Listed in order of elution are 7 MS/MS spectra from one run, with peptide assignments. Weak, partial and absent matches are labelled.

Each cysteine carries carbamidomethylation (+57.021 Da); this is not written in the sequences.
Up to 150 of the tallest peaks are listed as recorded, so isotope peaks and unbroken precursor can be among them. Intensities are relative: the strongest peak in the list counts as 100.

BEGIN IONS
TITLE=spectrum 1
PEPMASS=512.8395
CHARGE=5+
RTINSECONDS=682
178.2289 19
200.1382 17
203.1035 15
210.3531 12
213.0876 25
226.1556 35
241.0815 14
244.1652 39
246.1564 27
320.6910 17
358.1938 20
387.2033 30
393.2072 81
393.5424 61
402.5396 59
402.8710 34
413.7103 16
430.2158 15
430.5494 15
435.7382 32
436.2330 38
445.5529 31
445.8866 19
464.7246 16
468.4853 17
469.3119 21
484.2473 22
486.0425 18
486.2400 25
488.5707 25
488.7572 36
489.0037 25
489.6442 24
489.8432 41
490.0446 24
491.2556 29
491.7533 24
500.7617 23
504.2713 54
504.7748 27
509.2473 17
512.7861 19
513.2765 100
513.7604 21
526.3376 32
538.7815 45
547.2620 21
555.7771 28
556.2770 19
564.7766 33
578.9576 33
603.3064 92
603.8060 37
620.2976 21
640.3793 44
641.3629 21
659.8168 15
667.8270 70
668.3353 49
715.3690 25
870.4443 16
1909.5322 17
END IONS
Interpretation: RRPPKGEEGS[+79.9663]EEEETENGPKPK (high, 90%)
Modified residues: phosphorylation on S10; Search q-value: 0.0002; Measured neutral mass: 2559.161 Da
Ions assigned:
y2-H2O 226.1556
y2 244.1652
y6^2 320.6910
y8^2 435.7382
y4 469.3119
y9-H2O^2 491.2556
y9-H2O^2+i 491.7533
b9^2 504.2713
b9^2+i 504.7748
y5 526.3376
b10-H3PO4^2 538.7815
y10-H2O^2 555.7771
y10-H2O^2+i 556.2770
y10^2 564.7766
b11-H3PO4^2 603.3064
b11-H3PO4^2+i 603.8060
y11-H2O^2 620.2976
y6 640.3793
b12-H3PO4^2 667.8270

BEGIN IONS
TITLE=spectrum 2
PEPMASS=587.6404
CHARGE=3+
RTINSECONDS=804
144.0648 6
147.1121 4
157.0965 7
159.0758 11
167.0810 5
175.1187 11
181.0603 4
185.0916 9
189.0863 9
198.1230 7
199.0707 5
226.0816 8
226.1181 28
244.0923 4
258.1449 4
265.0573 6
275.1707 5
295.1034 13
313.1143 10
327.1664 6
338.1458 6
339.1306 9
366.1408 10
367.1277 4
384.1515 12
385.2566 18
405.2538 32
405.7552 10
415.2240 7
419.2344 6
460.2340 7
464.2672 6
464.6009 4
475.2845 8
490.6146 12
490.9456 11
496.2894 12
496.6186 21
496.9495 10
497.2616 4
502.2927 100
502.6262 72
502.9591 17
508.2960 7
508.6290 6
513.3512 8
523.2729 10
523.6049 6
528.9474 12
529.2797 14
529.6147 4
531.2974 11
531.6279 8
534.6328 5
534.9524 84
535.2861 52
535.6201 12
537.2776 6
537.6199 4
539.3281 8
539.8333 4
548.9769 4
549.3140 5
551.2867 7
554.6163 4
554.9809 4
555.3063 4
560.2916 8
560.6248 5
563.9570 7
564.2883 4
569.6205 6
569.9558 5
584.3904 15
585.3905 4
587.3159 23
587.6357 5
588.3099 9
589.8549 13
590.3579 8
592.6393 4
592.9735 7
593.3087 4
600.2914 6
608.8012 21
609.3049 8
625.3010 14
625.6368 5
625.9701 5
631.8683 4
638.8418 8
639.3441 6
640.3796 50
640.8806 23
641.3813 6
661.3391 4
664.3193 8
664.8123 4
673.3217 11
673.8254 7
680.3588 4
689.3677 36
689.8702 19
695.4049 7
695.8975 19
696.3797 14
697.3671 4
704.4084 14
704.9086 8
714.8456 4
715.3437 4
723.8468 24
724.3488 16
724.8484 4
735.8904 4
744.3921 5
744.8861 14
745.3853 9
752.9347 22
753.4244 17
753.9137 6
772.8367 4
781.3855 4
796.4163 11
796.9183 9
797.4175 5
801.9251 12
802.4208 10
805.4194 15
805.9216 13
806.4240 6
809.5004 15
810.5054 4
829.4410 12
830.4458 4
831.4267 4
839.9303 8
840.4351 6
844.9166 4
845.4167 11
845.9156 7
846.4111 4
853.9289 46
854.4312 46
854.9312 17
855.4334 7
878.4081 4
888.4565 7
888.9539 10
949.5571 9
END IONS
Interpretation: ASPQTTKAS[+79.9663]PQAKPLR (very high, 99%)
Modified residues: phosphorylation on S9; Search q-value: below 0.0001; Measured neutral mass: 1759.899 Da
Ions assigned:
b2 159.0758
y1 175.1187
internal PQT 327.1664
y3 385.2566
y7^2 405.2538
y7^2+i 405.7552
y9-H3PO4^2 475.2845
y4 513.3512
y14^3 534.9524
y14^3+i 535.2861
y14^3+2i 535.6201
y10-H3PO4^2 539.3281
y10-H3PO4^2+i 539.8333
precursor-H3PO4^3 554.9809
y5 584.3904
y5+i 585.3905
y11-H3PO4^2 589.8549
y11-H3PO4^2+i 590.3579
y11^2 638.8418
y11^2+i 639.3441
y12-H3PO4^2 640.3796
y12-H3PO4^2+i 640.8806
y12-H3PO4^2+2i 641.3813
y12-H2O^2 680.3588
y12^2 689.3677
y12^2+i 689.8702
y13-H3PO4^2 704.4084
y13-H3PO4^2+i 704.9086
y13-H2O^2 744.3921
y13-NH3^2 744.8861
y13-NH3^2+i 745.3853
y14-H3PO4^2 752.9347
y14^2 801.9251
y14^2+i 802.4208
y7 809.5004
y7+i 810.5054
y9-H3PO4 949.5571

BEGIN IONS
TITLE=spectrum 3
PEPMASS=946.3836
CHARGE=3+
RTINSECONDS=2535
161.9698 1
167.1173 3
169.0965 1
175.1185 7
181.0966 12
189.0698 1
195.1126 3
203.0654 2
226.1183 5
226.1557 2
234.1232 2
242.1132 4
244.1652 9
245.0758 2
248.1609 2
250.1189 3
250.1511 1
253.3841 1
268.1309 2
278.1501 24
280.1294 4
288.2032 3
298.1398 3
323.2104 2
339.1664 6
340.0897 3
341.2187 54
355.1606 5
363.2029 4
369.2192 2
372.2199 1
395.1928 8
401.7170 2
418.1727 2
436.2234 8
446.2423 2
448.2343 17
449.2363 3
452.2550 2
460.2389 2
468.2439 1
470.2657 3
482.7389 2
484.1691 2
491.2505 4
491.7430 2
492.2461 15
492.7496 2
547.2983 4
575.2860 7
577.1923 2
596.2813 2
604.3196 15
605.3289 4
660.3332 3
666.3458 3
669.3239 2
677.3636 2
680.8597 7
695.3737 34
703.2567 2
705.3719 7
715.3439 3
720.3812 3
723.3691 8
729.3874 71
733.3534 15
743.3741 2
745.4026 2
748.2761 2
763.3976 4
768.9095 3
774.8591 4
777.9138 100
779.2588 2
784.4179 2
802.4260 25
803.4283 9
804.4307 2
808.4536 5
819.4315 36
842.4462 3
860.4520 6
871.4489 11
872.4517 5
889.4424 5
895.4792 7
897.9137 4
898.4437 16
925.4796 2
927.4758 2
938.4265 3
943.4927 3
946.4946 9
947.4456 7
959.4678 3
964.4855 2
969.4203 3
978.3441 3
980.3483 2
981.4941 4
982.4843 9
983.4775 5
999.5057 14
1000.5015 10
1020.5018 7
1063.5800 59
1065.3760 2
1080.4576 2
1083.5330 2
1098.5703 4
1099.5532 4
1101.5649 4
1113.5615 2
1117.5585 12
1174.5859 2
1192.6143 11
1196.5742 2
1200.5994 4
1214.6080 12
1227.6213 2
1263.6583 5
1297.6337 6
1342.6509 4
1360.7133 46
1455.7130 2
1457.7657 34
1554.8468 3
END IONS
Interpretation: MGSDGESDQASGTSSDEVQS[+79.9663]PTGVCLR (very high, 99%)
Modified residues: phosphorylation on S20; Measured neutral mass: 2836.129 Da
Ions assigned:
y1 175.1185
b2 189.0698
y2 288.2032
y7^2 401.7170
y8-H3PO4^2 436.2234
y3 448.2343
y3+i 449.2363
y4 547.2983
b6 577.1923
y5 604.3196
y6 705.3719
y13-H3PO4^2 715.3439
b8 779.2588
y7-H2O 784.4179
y7 802.4260
y7+i 803.4283
y7+2i 804.4307
y8-H3PO4 871.4489
y8-H3PO4+i 872.4517
y8 969.4203
b10 978.3441
y9-H3PO4 999.5057
y9-H3PO4+i 1000.5015
b11 1065.3760
y9-NH3 1080.4576
y10-H3PO4 1098.5703
y11-H3PO4 1227.6213
y12-H3PO4 1342.6509

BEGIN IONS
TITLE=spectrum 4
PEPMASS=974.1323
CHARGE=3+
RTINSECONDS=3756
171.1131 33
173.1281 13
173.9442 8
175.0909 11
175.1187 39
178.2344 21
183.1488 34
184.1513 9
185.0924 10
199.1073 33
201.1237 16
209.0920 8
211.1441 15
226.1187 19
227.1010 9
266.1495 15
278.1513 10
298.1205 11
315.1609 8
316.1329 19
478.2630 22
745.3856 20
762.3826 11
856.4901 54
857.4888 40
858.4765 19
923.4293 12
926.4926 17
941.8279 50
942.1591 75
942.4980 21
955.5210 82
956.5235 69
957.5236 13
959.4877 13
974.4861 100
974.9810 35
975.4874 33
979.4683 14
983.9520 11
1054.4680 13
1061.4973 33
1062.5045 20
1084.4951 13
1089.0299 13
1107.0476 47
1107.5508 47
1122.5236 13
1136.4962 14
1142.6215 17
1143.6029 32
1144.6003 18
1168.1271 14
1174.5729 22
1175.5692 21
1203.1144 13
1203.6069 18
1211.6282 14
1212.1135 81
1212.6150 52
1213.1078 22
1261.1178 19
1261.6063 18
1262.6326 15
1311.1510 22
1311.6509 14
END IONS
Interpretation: MAPTPIPTRS[+79.9663]PSDSSTASTPIAEQIER (low, 40%); else MAPTPIPTRSPSDSS[+79.9663]TASTPIAEQIER (very low, 10%); else MAPTPIPTRSPS[+79.9663]DSSTASTPIAEQIER (very low, 10%); else MAPTPIPTRSPSDS[+79.9663]STASTPIAEQIER (very low, 10%)
Too few site-determining ions to place the modification firmly.
Measured neutral mass: 2919.375 Da
Ions assigned for the first candidate:
a2 175.0909
y1 175.1187
y8^2 478.2630
y6 745.3856
y7 858.4765
y8 955.5210
y8+i 956.5235
y8+2i 957.5236
y10 1143.6029
y10+i 1144.6003
y23-H3PO4^2 1211.6282
y24^2 1311.1510
y24^2+i 1311.6509

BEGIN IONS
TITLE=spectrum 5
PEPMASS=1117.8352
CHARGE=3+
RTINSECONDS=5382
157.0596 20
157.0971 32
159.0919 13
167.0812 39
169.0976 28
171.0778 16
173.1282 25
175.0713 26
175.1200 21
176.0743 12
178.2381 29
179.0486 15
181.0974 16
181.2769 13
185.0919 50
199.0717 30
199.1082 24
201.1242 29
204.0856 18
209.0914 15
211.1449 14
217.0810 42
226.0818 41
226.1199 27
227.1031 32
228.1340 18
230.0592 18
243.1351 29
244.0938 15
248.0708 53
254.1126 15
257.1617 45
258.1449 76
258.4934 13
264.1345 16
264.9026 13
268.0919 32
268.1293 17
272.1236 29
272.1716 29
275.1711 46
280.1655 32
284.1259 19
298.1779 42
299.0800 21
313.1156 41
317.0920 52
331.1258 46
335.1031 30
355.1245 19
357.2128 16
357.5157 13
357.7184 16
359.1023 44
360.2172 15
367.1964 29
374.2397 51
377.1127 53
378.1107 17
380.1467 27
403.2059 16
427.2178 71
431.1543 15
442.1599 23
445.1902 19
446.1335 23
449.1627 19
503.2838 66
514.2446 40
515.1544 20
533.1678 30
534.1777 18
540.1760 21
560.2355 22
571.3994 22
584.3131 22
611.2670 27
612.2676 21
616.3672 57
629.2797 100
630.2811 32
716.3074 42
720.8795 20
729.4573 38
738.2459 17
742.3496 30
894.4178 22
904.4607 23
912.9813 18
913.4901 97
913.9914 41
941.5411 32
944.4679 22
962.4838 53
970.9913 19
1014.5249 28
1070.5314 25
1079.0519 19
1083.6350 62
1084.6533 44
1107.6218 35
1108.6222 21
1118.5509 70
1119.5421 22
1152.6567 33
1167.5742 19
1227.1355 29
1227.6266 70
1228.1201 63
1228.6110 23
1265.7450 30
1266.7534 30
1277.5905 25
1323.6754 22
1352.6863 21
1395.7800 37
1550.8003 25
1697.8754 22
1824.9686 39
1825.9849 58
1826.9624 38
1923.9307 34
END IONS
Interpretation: SSCSEYSPSIESDPEGFEIS[+79.9663]PEKIIEVQK (high, 90%)
Modified residues: phosphorylation on S20; Measured neutral mass: 3350.484 Da
Ions assigned:
b2-H2O 157.0596
b2 175.0713
internal SPS-H2O 254.1126
y2-H2O 257.1617
y2-NH3 258.1449
internal SPS 272.1236
y2 275.1711
internal PSI-H2O 280.1655
internal PEG 284.1259
internal PSI 298.1779
b3-H2O 317.0920
b3 335.1031
y3-NH3 357.2128
internal CSE-H2O 359.1023
y3 374.2397
internal CSE 377.1127
internal SEY 380.1467
internal PSIE 427.2178
internal IESD 445.1902
y4 503.2838
b5-H2O 533.1678
internal CSEY 540.1760
internal PEGFE 560.2355
y5 616.3672
internal PSIESD 629.2797
internal PSIESD+i 630.2811
y6 729.4573
y16-H3PO4^2 912.9813
y9 1083.6350
y10-H3PO4 1152.6567
y22-H3PO4^2 1227.1355
y22-H3PO4^2+i 1227.6266
y22-H3PO4^2+2i 1228.1201
y11-H3PO4 1265.7450
y11-H3PO4+i 1266.7534
y16-H3PO4 1824.9686
y16-H3PO4+i 1825.9849

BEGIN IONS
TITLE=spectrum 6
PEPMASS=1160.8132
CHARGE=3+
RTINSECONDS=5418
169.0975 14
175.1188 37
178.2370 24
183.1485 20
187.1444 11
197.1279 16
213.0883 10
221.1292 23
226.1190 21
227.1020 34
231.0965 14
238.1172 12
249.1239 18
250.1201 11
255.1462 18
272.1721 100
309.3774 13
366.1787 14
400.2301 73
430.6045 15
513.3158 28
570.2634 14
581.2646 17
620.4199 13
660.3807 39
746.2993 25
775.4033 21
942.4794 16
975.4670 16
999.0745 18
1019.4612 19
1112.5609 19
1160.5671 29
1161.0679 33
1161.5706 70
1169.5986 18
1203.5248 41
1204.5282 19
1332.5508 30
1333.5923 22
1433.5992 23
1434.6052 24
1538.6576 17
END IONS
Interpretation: TFTPLPEFEQDEDDGEVTEDS[+79.9663]DEDFIQPR (high, 90%)
Modified residues: phosphorylation on S21; Measured neutral mass: 3479.418 Da
Ions assigned:
y1 175.1188
internal TE-H2O 213.0883
a2 221.1292
internal QP 226.1190
internal PE 227.1020
internal TE 231.0965
b2 249.1239
y2-NH3 255.1462
y2 272.1721
y3 400.2301
y4 513.3158
y5 660.3807
internal PEFEQD 746.2993
y6 775.4033
y8 1019.4612
y10-H3PO4 1203.5248
y10-H3PO4+i 1204.5282
y11-H3PO4 1332.5508
y12-H3PO4 1433.5992
y12-H3PO4+i 1434.6052

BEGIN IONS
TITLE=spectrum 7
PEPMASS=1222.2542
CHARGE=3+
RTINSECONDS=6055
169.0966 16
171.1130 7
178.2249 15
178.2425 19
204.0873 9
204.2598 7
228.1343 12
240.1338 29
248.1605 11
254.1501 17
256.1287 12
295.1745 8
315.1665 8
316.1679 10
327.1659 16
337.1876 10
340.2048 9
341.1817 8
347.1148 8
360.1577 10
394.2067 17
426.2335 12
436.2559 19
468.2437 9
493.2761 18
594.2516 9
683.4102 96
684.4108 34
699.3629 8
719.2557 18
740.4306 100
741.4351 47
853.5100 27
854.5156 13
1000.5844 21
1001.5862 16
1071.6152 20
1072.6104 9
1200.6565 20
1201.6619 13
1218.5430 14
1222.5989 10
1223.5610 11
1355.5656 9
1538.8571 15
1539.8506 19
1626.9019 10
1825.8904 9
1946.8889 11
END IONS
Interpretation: ASLNPFDEDDLSSPTEGAIS[+79.9663]PAAVEAFLGPPAAVTK (very low, 25%); else ASLNPFDEDDLSS[+79.9663]PTEGAISPAAVEAFLGPPAAVTK (very low, 25%); else ASLNPFDEDDLS[+79.9663]SPTEGAISPAAVEAFLGPPAAVTK (very low, 5%)
Too few site-determining ions to place the modification firmly.
Measured neutral mass: 3663.741 Da
Ions assigned for the first candidate:
internal PA 169.0966
internal AV 171.1130
internal LN 228.1343
internal PAA 240.1338
y2 248.1605
b3-H2O 254.1501
internal SLN 315.1665
internal PPAA 337.1876
internal PFD 360.1577
internal PPAAV 436.2559
internal PAAVE 468.2437
y7 683.4102
y7+i 684.4108
internal PFDEDD 719.2557
y8 740.4306
y8+i 741.4351
y9 853.5100
y9+i 854.5156
y10 1000.5844
y10+i 1001.5862
y11 1071.6152
y11+i 1072.6104
y12 1200.6565
y12+i 1201.6619
y16 1538.8571
y16+i 1539.8506

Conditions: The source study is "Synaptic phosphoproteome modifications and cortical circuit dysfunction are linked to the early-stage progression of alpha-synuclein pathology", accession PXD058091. Derived from Mus musculus. Mice were injected in the cortex or striatum with mouse alpha-synuclein preformed fibrils (PFFs) or monomeric alpha-synuclein as control to model early synucleinopathy. Phosphoproteomics of sensorimotor cortex homogenates 3 months post-injection compares PFF- versus monomer-injected animals for each injection site. Digestion: trypsin. Note that the data were acquired on Orbitrap Fusion Lumos with HCD fragmentation.